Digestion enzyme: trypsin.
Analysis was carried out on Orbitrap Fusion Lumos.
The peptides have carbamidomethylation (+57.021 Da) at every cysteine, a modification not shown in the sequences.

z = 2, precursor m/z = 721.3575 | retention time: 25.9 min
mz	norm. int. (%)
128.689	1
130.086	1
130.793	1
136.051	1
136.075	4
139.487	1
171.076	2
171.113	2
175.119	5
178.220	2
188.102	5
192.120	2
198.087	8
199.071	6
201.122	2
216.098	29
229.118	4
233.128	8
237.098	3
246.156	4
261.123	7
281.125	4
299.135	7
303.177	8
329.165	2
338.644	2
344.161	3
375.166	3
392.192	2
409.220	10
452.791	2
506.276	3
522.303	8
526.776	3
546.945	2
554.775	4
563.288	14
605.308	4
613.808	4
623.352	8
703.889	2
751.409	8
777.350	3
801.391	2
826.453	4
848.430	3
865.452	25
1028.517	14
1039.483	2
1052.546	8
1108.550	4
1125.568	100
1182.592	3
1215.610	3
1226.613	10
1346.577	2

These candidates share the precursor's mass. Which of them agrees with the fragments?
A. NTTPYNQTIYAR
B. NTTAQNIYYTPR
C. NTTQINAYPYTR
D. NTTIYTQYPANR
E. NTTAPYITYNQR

Candidate A, NTTPYNQTIYAR.

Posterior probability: 0.99
Interpreted peaks:
y9	1125.568
b2	216.098
y7	865.452
y9^2	563.288
y8	1028.517
y10	1226.613
y3	409.220
internal-PY-28	233.128
b2-18	198.087
y4	522.303
y6	751.409
y5	623.352
b3-18	299.135
internal-PY	261.123
b2-17	199.071
a2	188.102
y1	175.119
y2	246.156
Imm-Y	136.075
y9-17^2	554.775
y10^2	613.808
y9-17	1108.550
internal-PYN	375.166
y7-17	848.430
y3-17	392.192